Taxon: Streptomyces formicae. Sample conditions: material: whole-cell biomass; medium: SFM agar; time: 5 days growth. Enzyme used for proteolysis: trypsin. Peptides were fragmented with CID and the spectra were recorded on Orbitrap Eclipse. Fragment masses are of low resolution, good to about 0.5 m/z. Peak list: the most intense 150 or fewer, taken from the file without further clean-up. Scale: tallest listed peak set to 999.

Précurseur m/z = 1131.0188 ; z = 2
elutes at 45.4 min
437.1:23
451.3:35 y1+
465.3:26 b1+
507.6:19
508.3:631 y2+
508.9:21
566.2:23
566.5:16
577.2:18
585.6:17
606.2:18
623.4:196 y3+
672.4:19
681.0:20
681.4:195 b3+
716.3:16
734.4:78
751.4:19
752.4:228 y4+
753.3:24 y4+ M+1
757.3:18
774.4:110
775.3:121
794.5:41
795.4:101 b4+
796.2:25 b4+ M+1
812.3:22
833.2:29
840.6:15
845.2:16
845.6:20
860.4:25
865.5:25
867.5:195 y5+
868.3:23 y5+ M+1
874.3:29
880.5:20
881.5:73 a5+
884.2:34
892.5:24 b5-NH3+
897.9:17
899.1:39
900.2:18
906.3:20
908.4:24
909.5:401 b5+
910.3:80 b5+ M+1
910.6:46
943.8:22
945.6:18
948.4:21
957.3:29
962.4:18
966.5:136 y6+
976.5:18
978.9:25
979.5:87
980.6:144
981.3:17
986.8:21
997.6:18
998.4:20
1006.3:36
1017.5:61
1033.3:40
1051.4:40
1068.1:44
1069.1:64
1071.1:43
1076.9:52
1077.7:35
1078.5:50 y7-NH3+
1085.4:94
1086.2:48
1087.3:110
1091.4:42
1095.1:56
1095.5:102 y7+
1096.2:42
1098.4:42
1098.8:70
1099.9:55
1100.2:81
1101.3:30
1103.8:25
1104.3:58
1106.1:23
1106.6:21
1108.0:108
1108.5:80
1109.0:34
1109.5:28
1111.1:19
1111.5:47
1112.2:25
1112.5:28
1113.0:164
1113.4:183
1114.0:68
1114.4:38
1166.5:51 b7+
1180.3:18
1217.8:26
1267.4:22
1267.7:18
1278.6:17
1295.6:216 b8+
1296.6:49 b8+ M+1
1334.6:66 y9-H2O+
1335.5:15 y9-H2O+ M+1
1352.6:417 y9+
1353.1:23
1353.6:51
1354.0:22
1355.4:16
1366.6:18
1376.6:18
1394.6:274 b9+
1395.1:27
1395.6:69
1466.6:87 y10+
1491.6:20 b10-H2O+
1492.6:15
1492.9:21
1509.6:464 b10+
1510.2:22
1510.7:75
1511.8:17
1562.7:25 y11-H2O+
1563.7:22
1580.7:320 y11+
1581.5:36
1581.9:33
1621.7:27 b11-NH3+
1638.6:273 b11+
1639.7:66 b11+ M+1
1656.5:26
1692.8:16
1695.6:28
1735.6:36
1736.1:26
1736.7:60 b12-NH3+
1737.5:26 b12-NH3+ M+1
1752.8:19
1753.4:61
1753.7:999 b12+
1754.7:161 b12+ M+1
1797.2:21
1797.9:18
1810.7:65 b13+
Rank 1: [+304.2071]-C[+57.0215]TDNNPC[+57.0215]EVDEN[+0.9840]GK[+304.2071]
Confidence: 99%
Formula: C78[13C]14H147N21[15N]4O36S2 | Calculated monoisotopic mass: 2260.0233 Da | Cleavages seen: 11 of 13 | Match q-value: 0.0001